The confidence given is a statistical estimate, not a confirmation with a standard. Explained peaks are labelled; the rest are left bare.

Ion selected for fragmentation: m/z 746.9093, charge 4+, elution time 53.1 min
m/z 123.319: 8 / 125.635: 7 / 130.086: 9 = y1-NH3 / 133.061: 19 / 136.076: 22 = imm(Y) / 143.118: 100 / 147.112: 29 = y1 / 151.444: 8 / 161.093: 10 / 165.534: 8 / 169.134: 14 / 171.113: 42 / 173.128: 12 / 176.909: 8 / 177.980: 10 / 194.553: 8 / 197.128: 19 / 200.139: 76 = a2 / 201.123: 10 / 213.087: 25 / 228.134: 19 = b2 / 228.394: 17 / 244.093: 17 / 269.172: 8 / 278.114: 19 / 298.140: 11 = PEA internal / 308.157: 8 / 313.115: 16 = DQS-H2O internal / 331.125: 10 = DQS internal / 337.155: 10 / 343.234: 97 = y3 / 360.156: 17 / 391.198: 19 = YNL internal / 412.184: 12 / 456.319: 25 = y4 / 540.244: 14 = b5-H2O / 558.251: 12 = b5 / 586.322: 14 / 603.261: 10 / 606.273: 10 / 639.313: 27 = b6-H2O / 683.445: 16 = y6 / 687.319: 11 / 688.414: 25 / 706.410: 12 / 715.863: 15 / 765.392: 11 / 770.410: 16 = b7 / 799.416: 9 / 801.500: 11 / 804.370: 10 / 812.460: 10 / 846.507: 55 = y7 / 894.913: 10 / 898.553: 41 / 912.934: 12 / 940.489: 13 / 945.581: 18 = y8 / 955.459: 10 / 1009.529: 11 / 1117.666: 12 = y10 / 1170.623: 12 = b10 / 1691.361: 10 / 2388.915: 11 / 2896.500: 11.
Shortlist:
#1 [+57.0215]-AVDQSVLLMRPEAELSAATVYNLLPVK, probability 20%
#2 AVD[+57.0215]QSVLLMRPEAELSAATVYNLLPVK, probability 15%
#3 anything else, probability 65%
Too few site-determining ions to place the modification firmly.

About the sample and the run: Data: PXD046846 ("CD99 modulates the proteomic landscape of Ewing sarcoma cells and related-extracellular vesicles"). Sample source (organism): Homo sapiens. Sample details: strain: TC-71; material: extracellular vesicles from cell culture medium; health: Ewing sarcoma; medium: IMDM with 10% vesicle-depleted fetal bovine serum; time: 24 h conditioning; extract: RIPA lysate, tryptic digest. Enzyme: trypsin. Source instrument: Q Exactive.